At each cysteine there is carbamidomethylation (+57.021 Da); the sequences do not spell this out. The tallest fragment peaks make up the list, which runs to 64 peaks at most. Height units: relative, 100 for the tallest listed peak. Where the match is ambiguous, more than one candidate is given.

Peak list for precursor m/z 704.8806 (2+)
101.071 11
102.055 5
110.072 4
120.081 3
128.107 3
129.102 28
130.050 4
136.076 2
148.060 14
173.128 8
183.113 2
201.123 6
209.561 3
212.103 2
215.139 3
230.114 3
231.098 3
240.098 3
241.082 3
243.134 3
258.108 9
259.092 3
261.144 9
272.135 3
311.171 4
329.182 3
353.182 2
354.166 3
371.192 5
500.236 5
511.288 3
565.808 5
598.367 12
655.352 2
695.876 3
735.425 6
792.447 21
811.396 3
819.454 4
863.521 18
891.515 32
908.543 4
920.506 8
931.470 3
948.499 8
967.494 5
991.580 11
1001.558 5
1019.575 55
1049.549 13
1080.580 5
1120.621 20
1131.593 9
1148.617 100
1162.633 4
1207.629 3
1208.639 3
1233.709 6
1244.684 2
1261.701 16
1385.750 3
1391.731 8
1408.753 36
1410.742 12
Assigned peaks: y1+ +E (148.060), y2+ +L (261.144), y7+ (811.396), y8+ +R (967.494), y9+ +L (1080.580), y10+ +Q (1208.639), y11++ +T (655.352), b2+ +VT (201.123), b3+ +Q (329.182), b5+ +LR (598.367), b6+ +H (735.425), b7+ +G (792.447), b8+ +V (891.515), b9+ +Q (1019.575), b10+ +E (1148.617), b11+ +L (1261.701), y1-H2O+ (130.050), y2-H2O+ (243.134), y4-H2O+ (500.236), b2-H2O+ (183.113), b3-H2O+ (311.171), b9-H2O+ (1001.558), b10-NH3+ (1131.593), b10-H2O++ (565.808), b11-NH3+ (1244.684), a2+ (173.128), a8+ (863.521), a9+ (991.580), a10+ (1120.621), a11+ (1233.709), parent-H2O++ (695.876), parent+ (1408.753), internal TQ-H2O (212.103), internal TQ (230.114), internal QE-H2O (240.098), internal QE (258.108), internal QEL-H2O (353.182), internal QEL (371.192), immonium Q (101.071), immonium E (102.055), immonium H (110.072)
Putative IDs:
1. VTQLRHGVQELE (99%)
Elemental formula: C60H101N19O20 | Mass error: -0.3 ppm | Explained intensity: 79% | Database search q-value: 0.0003 | Protein: Keratin, type I cytoskeletal 9 (KRT9, P35527) | Taxon: Homo sapiens | Measured neutral mass: 1407.747 Da | Order not fixed by the main ion series: none

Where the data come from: The sample material stems from Homo sapiens. Affinity- and ion-exchange-purified Sgk3 was reduced, alkylated with iodoacetamide, digested with GluC in urea/ammonium bicarbonate, and desalted on C18 stagetips. Nano-LC on a C18 column with a 60 min gradient, then data-dependent HCD on a Q Exactive HF or HF-X. Recorded for this sample: strain: HEK 293T cells (expression host); material: purified recombinant Sgk3 protein; extract: GluC digest. The proteins had been digested by Glu-C. Where isotope peaks gave a fragment's charge, it was converted to its singly charged m/z.